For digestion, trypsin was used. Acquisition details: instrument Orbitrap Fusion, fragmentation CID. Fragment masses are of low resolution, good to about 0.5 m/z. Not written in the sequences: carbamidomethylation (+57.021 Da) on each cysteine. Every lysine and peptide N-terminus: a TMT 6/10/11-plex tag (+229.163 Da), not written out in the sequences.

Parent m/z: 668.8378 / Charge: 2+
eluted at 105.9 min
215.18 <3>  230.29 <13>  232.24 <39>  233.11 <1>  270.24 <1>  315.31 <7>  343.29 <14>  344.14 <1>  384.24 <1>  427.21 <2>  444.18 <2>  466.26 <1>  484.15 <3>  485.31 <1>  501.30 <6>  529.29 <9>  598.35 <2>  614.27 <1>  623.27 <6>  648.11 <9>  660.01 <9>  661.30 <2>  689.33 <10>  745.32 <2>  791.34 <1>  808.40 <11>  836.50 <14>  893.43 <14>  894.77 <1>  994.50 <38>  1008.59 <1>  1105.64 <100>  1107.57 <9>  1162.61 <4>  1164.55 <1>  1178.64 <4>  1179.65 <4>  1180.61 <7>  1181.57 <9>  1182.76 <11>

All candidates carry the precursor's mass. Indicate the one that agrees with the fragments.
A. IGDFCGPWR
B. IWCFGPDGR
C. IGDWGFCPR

Answer B: IWCFGPDGR. Matched b and y ions stand at 3 for A, 13 for B and 3 for C.

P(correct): 99%
Interpreted peaks: 215.18 = y2-NH3 | 232.24 = y2 | 315.31 = a1 | 343.29 = b1 | 484.15 = y5-NH3 | 485.31 = y5-NH3 M+1 | 529.29 = b2 | 660.01 = precursor-H2O^2 | 661.30 = a3 | 689.33 = b3 | 808.40 = y7 | 836.50 = b4 | 893.43 = b5 | 994.50 = y8 | 1105.64 = b7 | 1162.61 = b8